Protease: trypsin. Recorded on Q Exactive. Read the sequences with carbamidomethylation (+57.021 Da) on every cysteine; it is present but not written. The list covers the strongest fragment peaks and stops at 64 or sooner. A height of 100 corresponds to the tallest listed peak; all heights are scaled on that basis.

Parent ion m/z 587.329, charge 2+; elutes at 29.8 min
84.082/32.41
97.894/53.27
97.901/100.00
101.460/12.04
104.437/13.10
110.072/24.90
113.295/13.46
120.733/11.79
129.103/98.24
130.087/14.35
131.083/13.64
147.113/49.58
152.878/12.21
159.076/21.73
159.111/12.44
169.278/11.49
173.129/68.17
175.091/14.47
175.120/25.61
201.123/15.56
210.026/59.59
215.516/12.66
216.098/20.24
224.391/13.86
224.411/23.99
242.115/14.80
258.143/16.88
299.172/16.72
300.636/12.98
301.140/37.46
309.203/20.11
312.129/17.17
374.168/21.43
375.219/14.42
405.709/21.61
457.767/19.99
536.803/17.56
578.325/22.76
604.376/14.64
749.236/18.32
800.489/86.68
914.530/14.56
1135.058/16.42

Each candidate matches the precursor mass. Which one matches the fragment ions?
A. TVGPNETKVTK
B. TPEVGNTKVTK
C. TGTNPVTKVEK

C.

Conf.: confident, 99%
Annotated peaks:
* 147.113 = y1
* 375.219 = y3
* 604.376 = y5
* 800.489 = y7
* 914.530 = y8
* 457.767 = y8++
* 536.803 = y10++
* 159.076 = b2
* 374.168 = b4
* 129.103 = y1-H2O
* 130.087 = y1-NH3
* 258.143 = y2-H2O
* 242.115 = b3-H2O
* 131.083 = a2
* 578.325 = precursor-H2O++
* 84.082 = Imm-K-NH3